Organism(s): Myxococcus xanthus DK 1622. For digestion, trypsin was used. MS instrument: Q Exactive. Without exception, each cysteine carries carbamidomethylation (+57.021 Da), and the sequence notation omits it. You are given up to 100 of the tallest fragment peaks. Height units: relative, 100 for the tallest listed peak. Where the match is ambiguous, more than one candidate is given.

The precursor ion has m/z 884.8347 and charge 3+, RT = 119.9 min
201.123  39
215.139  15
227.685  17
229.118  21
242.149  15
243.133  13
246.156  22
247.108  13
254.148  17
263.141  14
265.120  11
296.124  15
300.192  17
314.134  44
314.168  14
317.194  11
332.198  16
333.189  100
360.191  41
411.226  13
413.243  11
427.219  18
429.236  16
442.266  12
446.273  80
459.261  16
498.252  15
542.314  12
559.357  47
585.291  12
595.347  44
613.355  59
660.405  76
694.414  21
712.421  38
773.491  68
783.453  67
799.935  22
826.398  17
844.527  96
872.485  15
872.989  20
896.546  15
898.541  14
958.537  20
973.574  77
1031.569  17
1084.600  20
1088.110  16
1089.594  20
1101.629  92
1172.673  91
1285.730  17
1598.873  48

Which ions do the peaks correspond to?
246.156 y2, 333.189 y3, 446.273 y4, 559.357 y5, 660.405 y6, 773.491 y7, 844.527 y8, 973.574 y9, 1101.629 y10, 1172.673 y11, 1598.873 y15, 799.935 y15++, 201.123 b2, 300.192 b3, 429.236 b4, 542.314 b5, 613.355 b6, 712.421 b7, 783.453 b8, 896.546 b9, 1084.600 y10-NH3, 411.226 b4-H2O, 595.347 b6-H2O, 694.414 b7-H2O, 215.139 internal LT, 229.118 internal VE, 242.149 internal AVA, 243.133 internal EL, 296.124 internal PSE-H2O, 314.134 internal PSE, 413.243 internal VELA, 427.219 internal PSEL, 498.252 internal PSELA

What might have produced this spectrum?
{"SLVELAVALSAPSELAQEALTLLSAR": "99%"}

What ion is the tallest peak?
The identity of the m/z 333.189 peak is y3: the last 3 residues (SAR), charge 1+.

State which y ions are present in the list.
y2, y3, y4, y5, y6, y7, y8, y9, y10, y11 and y15.

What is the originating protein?
Wire protein (MXAN_0634, Q1DEM1), residues 662 to 687.

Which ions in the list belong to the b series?
b2, b3, b4, b5, b6, b7, b8 and b9.